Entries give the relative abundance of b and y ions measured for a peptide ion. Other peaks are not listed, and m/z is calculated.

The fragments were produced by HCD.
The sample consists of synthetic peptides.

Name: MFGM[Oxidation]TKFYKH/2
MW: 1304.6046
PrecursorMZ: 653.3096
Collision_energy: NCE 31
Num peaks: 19
156.077 100 y1
279.116 5 b2
284.172 4 y2
336.138 9 b3
447.235 3 y3
483.173 4 b4
485.744 2 y7²⁺
514.255 12 y8²⁺
584.221 1 b5
587.789 13 y9²⁺
594.303 5 y4
712.316 3 b6
722.398 3 y5
823.446 6 y6
859.384 5 b7
1022.447 6 b8
1027.503 9 y8
1150.542 10 b9
1174.571 3 y9

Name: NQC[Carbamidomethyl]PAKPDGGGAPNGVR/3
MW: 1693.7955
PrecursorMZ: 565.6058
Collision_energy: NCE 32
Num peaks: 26
175.119 13 y1
243.109 100 b2
271.656 18 y5²⁺
331.209 65 y3
403.139 46 b3
445.252 4 y4
456.206 4 b8²⁺
498.746 14 y11²⁺
541.738 1 b11²⁺
542.305 32 y5
562.794 13 y12²⁺
571.229 2 b5
598.313 5 y13²⁺
613.342 1 y6
646.839 42 y14²⁺
670.363 5 y7
699.324 2 b6
711.315 1 b15²⁺
726.854 22 y15²⁺
784.406 19 y9
796.377 29 b7
899.433 6 y10
911.404 7 b8
996.486 55 y11
1082.468 1 b11
1153.505 3 b12

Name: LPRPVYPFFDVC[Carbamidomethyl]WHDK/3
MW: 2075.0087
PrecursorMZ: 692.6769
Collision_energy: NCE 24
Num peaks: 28
147.113 14 y1
211.144 4 b2
262.140 8 y2
363.719 16 b6²⁺
367.245 5 b3
399.199 8 y3
412.245 55 b7²⁺
422.692 21 y6²⁺
480.206 7 y7²⁺
485.779 22 b8²⁺
553.740 39 y8²⁺
559.313 22 b9²⁺
563.366 12 b5
585.278 15 y4
616.827 35 b10²⁺
666.361 14 b11²⁺
675.800 47 y10²⁺
726.430 100 b6
745.309 48 y5
757.332 6 y11²⁺
844.377 18 y6
907.945 7 b14²⁺
959.404 63 y7
965.459 19 b15²⁺
970.551 51 b8
1106.472 61 y8
1232.646 16 b10
1253.541 16 y9

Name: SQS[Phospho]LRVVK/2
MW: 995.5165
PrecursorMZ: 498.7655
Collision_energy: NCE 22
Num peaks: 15
147.113 100 y1
216.098 75 b2
246.181 25 y2
345.250 22 y3
376.179 5 b6²⁺
383.096 18 b3
391.220 39 y6²⁺
425.713 12 b7²⁺
455.250 14 y7²⁺
501.351 26 y4
614.435 35 y5
652.281 16 b5
751.350 28 b6
781.433 75 y6
850.418 79 b7

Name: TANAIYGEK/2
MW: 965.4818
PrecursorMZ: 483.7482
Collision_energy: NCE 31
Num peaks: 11
147.113 10 y1
173.092 47 b2
276.155 4 y2
287.135 10 b3
333.177 32 y3
358.172 7 b4
496.240 70 y4
609.324 37 y5
680.361 35 y6
794.404 100 y7
865.441 19 y8

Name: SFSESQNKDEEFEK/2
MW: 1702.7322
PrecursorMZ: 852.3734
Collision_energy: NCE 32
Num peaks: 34
147.113 66 y1
235.108 88 b2
276.155 48 y2
322.140 40 b3
423.224 57 y3
451.182 12 b4
512.223 2 b9²⁺
519.741 4 y8²⁺
538.214 7 b5
552.266 30 y4
576.744 3 b10²⁺
583.770 3 y9²⁺
627.286 59 y10²⁺
641.265 7 b11²⁺
666.273 5 b6
681.309 42 y5
691.807 24 y11²⁺
735.323 100 y12²⁺
779.321 6 b13²⁺
780.316 7 b7
796.336 54 y6
808.857 22 y13²⁺
908.411 4 b8
924.431 34 y7
1023.438 24 b9
1038.474 51 y8
1152.480 16 b10
1166.532 18 y9
1253.564 64 y10
1281.523 33 b11
1382.607 18 y11
1428.591 10 b12
1469.639 43 y12
1557.634 8 b13

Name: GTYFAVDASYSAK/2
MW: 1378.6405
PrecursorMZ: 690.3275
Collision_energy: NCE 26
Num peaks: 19
147.113 5 y1
159.076 6 b2
218.150 4 y2
305.182 13 y3
322.140 18 b3
468.245 11 y4
469.208 9 b4
529.761 3 y10²⁺
540.245 14 b5
555.277 15 y5
611.293 9 y11²⁺
626.314 41 y6
639.314 7 b6
741.341 71 y7
754.341 3 b7
840.410 70 y8
911.447 100 y9
1058.515 63 y10
1221.579 11 y11

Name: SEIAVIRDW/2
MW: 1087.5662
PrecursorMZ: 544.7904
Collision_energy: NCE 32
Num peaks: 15
205.097 32 y1
217.082 64 b2
320.124 3 y2
330.166 21 b3
344.692 1 y5²⁺
401.203 11 b4
476.225 12 y3
500.271 1 b5
501.274 2 y8²⁺
589.309 43 y4
688.378 55 y5
759.415 100 y6
769.457 1 b7
872.499 43 y7
884.484 3 b8

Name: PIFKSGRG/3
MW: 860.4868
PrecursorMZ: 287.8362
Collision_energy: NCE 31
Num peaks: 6
211.144 15 b2
232.140 4 y2
289.162 28 y3
376.194 100 y4
504.289 47 y5
651.357 31 y6

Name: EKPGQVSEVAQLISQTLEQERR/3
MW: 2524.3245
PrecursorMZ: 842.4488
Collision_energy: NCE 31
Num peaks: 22
166.114 2 y2²⁺
175.119 6 y1
258.145 3 b2
294.664 2 y4²⁺
331.220 6 y2
355.198 2 b3
540.278 1 b5
573.797 2 y9²⁺
588.321 2 y4
630.339 2 y10²⁺
639.346 1 b6
686.881 3 y11²⁺
750.910 5 y12²⁺
786.429 14 y13²⁺
835.963 15 y14²⁺
900.484 12 y15²⁺
944.000 66 y16²⁺
993.534 36 y17²⁺
1057.564 9 y18²⁺
1086.074 30 y19²⁺
1134.601 100 y20²⁺
1146.586 1 y9

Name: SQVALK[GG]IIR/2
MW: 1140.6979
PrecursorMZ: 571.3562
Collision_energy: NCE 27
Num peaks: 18
175.119 13 y1
216.098 97 b2
288.203 13 y2
315.166 34 b3
378.758 3 y5²⁺
386.203 15 b4
401.287 14 y3
414.277 3 y6²⁺
463.811 19 y7²⁺
499.287 6 b5
527.840 2 y8²⁺
643.425 30 y4
741.425 4 b6
756.509 39 y5
827.546 100 y6
854.509 4 b7
926.615 94 y7
967.594 7 b8